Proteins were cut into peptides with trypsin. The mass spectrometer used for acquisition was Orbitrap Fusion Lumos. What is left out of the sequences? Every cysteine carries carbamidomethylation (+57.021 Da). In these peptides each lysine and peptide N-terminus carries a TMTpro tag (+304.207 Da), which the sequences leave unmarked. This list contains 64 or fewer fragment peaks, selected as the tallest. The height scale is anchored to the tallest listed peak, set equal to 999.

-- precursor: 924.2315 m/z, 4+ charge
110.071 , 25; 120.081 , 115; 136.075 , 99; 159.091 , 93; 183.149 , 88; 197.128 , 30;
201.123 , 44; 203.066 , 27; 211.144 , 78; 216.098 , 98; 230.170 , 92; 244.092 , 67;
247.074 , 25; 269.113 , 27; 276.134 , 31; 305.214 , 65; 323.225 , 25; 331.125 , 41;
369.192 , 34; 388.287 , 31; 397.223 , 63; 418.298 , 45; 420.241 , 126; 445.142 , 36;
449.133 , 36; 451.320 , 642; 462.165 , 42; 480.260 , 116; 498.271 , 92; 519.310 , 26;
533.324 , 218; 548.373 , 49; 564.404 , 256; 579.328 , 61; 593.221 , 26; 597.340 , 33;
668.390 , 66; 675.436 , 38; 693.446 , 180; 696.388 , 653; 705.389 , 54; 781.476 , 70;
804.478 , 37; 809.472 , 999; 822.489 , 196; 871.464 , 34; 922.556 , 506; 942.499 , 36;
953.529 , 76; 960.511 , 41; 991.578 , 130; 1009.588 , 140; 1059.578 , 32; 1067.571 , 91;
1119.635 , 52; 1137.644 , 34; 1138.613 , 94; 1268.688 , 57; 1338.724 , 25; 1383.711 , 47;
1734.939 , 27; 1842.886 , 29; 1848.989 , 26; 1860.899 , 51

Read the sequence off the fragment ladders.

A neutral mass of 3692.897 Da follows from the precursor at m/z 924.2315 with charge 4+.

Reading the y ions from the C-terminus, with water plus a proton (19.018) as the start:
y1 451.320: +432.302 = K(+304.21)
y2 564.404: +113.084 = L/I
y3 693.446: +129.042 = E
y4 822.489: +129.043 = E
y5 953.529: +131.040 = M
y6 1067.571: +114.042 = N
y7 1138.613: +71.042 = A
y9 1338.724: +200.111 = a gap, perhaps L/I + S, or T + V
y? 1734.939: +396.215 = a gap that this step does not resolve
Intact peptide (MH+) less the final y ion: 1958.97 = a gap that this step does not resolve

b series read N-terminus first; origin at a proton (1.007):
b1 420.241: +419.234 = D with the terminal +304.21
b2 533.324: +113.083 = L/I
b3 696.388: +163.064 = Y
b4 809.472: +113.084 = L/I
b5 922.556: +113.084 = L/I
b6 1009.588: +87.032 = S
b7 1137.644: +128.056 = Q
b8 1268.688: +131.044 = M
b9 1383.711: +115.023 = D
b? 1860.899: +477.188 = a gap that this step does not resolve

Joining the ladders at b 1860.899 and y 1734.939: 99.07 = V

Sequence with mass gaps: DLYLLSQMD[477.188]V[396.215][200.111]ANMEELK. L stands for leucine or isoleucine, which have the same mass.

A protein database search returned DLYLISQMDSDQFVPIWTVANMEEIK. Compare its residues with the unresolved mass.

SDQF accounts for the 477.188 gap (calc. 477.186).
PIW accounts for the 396.215 gap (calc. 396.216).
TV accounts for the 200.111 gap (calc. 200.116).
Calculated mass 3692.897 Da; observed 3692.897 Da.

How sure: 0.99
Fragment ions: F immonium 120.081; Y immonium 136.075; W immonium 159.091; internal-PI-CO 183.149; internal-VP 197.128; internal-IS 201.123; internal-DS 203.066; internal-PI 211.144; internal-SQ 216.098; internal-DQ 244.092; internal-MD 247.074; internal-QF 276.134; tag ion 305.214; internal-SDQ 331.125; internal-PIW 397.223; b1 420.241; internal-MDSD 449.133; y1 451.320; internal-SQMD 462.165; internal-PIWT 498.271; b2 533.324; y2 564.404; internal-PIWTV 597.340; a3 668.390; y3-H2O 675.436; y3 693.446; b3 696.388; a4 781.476; y4-H2O 804.478; b4 809.472; y4 822.489; b5 922.556; y5 953.529; b6-H2O 991.578; b6 1009.588; y6 1067.571; b7-H2O 1119.635; b7 1137.644; y7 1138.613; b8 1268.688; y9 1338.724; b9 1383.711; y12 1734.939; b13-H2O 1842.886; b13 1860.899